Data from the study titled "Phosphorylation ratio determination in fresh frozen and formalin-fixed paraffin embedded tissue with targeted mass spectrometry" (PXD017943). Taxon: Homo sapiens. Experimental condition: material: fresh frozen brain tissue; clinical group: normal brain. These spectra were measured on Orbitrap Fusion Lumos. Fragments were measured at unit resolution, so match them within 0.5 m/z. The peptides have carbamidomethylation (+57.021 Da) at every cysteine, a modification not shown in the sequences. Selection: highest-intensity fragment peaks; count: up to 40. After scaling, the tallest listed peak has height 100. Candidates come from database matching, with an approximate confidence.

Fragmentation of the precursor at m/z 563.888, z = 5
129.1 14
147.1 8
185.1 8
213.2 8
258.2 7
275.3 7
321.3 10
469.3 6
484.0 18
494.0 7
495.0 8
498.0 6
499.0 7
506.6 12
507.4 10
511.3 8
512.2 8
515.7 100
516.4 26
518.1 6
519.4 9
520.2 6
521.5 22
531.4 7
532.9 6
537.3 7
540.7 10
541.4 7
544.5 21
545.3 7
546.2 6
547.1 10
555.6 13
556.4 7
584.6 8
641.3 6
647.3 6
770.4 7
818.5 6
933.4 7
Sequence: DPTQKPSPHPVKPLSAAPVEGS(ph)PDRK
Certainty: 99%
Modifications: phosphorylation on S22
Formula: C120H196N35O41P
Explained intensity: 50%
Protein match: Rab11 family-interacting protein 5 (RAB11FIP5, Q9BXF6)
Protein's organism: Homo sapiens
Measured neutral mass: 2814.404 Da
Stretches of unproven order: D1-P2, T3-H9, P10-A17, P18-S22, P23-R25
Fragment annotation:
| m/z | ion |
|---|---|
| 129.1 | y1-H2O |
| 147.1 | y1 |
| 185.1 | a2 |
| 213.2 | b2 |
| 258.2 | y4^2 |
| 321.3 | y6-H3PO4^2 |
| 484.0 | y9-H3PO4^2 |
| 495.0 | b9^2 |
| 515.7 | y4 |
| 519.4 | y10-H3PO4^2 |
| 532.9 | y9^2 |
| 544.5 | precursor-H3PO4^5 |
| 641.3 | y6-H3PO4 |
| 770.4 | y7-H3PO4 |